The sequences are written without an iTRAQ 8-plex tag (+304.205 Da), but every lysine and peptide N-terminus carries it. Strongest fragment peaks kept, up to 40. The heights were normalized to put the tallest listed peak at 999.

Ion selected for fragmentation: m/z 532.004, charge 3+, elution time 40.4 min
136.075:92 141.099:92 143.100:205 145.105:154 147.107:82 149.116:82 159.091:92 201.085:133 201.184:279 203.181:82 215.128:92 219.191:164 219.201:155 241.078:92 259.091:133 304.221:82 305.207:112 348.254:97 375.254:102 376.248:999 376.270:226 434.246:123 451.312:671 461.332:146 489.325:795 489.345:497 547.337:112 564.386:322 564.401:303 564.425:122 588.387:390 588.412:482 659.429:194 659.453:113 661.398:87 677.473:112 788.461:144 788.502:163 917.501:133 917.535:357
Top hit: AIVAEEILK
ID confidence: near certain, 99%
PTMs: only the fixed ones
Matched intensity: 54%
Cleavages seen: 8 of 8
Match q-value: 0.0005
From protein: Uncharacterized protein (TEU_11310, A0A097QWL5)
Residues: 200-208
Observed mass: 1592.990 Da
Peak assignments:
451.312,y1 +K
564.401,y2 +L
677.473,y3 +I
376.248,b1 +A
489.325,b2 +I
588.412,b3 +V
659.429,b4 +A
788.502,b5 +E
917.535,b6 +E
348.254,a1
461.332,a2
201.085,int(AE)
241.078,int(EE-H2O)
259.091,int(EE)
305.207,cleaved tag

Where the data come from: Sampled organism(s): Thermococcus eurythermalis. Recorded for this sample: strain: A501; material: cells; medium: Thermococcales rich medium; time: mid-exponential phase; mixed conditions: pH 4, pH 7 (control), pH 9; genome: CP008887-CP008888. Digestion was done with trypsin. MS used: TripleTOF 5600.